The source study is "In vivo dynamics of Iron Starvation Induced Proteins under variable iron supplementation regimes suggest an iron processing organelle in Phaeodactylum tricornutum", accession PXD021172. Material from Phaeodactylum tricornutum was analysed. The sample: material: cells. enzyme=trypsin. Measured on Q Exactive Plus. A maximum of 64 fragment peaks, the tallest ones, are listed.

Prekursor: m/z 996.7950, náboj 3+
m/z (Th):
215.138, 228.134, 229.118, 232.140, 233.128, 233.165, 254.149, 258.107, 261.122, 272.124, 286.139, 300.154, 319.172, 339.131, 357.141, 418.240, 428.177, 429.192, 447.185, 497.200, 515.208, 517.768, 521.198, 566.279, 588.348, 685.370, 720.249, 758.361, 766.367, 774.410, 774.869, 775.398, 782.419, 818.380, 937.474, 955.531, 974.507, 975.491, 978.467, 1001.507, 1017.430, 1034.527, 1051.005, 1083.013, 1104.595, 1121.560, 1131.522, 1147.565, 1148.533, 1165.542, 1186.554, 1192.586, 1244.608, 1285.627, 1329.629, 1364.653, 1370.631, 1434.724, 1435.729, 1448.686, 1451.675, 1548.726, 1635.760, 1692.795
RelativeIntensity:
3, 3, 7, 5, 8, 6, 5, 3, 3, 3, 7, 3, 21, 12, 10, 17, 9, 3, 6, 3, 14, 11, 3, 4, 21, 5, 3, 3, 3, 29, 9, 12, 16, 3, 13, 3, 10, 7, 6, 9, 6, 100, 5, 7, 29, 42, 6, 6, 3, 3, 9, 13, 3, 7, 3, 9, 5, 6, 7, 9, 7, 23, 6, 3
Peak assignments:
1034.53 → y10
1121.56 → y11
774.41 → y8
1548.73 → y15
588.35 → y6
319.17 → y3
418.24 → y4
515.21 → internal PSD[Carbamidomethyl]AS
937.47 → y9
1192.59 → y12
339.13 → internal PSD[Carbamidomethyl]-H2O
517.77 → y10++
357.14 → internal PSD[Carbamidomethyl]
1364.65 → y13
428.18 → internal PSD[Carbamidomethyl]A
774.87 → y15++
233.13 → internal PY-CO
286.14 → internal TSP
1451.68 → y14
447.19 → internal PYGE
1635.76 → y16
232.14 → y2
1165.54 → b11
521.20 → b5
300.15 → internal EGI
261.12 → internal PY
818.38 → y16++
272.12 → internal SPS
215.14 → internal TI
720.25 → b7-NH3
Sequences that fit:
  GNSDFSETTIISTSPSD[Carbamidomethyl]ASPYGEGIVSGR	0.90
Calculated mass: 2987.3632 Da; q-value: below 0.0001; Protein: Uncharacterized protein (PHATRDRAFT_44488, B7FUA4); Position in protein: 347-375; Organism: Phaeodactylum tricornutum